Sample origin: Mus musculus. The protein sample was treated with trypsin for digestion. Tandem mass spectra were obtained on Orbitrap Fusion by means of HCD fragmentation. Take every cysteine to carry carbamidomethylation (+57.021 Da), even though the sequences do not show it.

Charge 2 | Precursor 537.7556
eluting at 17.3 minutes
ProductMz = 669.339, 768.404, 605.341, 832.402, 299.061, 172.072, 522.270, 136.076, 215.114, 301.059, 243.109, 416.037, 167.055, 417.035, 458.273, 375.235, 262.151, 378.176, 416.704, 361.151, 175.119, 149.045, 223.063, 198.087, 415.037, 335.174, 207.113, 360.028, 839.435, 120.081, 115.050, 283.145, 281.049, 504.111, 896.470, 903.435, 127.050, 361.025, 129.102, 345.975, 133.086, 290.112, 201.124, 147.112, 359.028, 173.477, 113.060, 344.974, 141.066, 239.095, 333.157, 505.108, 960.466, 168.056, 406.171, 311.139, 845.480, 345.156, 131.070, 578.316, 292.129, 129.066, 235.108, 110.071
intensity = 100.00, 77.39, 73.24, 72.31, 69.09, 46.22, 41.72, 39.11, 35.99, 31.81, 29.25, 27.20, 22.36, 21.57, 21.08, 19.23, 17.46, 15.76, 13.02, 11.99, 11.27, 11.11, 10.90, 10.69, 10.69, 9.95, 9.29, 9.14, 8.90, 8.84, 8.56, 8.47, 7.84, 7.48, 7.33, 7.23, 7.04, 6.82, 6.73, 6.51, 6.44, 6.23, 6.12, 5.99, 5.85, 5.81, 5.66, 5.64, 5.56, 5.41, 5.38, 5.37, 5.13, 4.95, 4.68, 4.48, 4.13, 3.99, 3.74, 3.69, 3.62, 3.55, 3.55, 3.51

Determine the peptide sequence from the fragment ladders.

The 2+ precursor ion, m/z 537.7556, has neutral mass 1073.497 Da.

Here is the y series, read from the C-terminus and starting from water plus a proton (19.018):
y1 175.119: +156.101 = R
y2 262.151: +87.032 = S
y3 375.235: +113.084 = L/I
y4 522.270: +147.035 = M(+15.99)
y5 669.339: +147.069 = F
y6 832.402: +163.063 = Y
y7 903.435: +71.033 = A
y8 960.466: +57.031 = G
Delta (MH+ - last y): 114.04 = a gap consistent with N, or G + G

We read the b series from the N-terminus, starting from a proton (1.007):
b ion 115.050: +114.043 = a gap consistent with N, or G + G
b ion 172.072: +57.022 = G
b ion 243.109: +71.037 = A
b ion 406.171: +163.062 = Y

Result: [114.043 Da]GAYFM(+15.99)LSR, incomplete where a mass is shown. Any L could be I.

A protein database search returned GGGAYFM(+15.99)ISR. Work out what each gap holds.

- GG: calculated 114.043, observed 114.043
The whole peptide comes to 1073.496 Da, against 1073.497 measured.

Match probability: 99%
Interpreted peaks:
y1	175.119
y2	262.151
y3	375.235
y4	522.270
y5	669.339
y5++	335.174
y6	832.402
y6++	416.704
y7	903.435
y8	960.466
b2	115.050
b3	172.072
b4	243.109
b5	406.171
y4-CH4SO	458.273
y5-CH4SO	605.341
y6-CH4SO	768.404
y7-CH4SO	839.435
a4	215.114
a5	378.176
int GA	129.066
int IS	201.124
int AY-CO	207.113
int AY	235.108
int YF-CO	283.145
int GAY	292.129
int YF	311.139
Imm-F	120.081
Imm-Y	136.076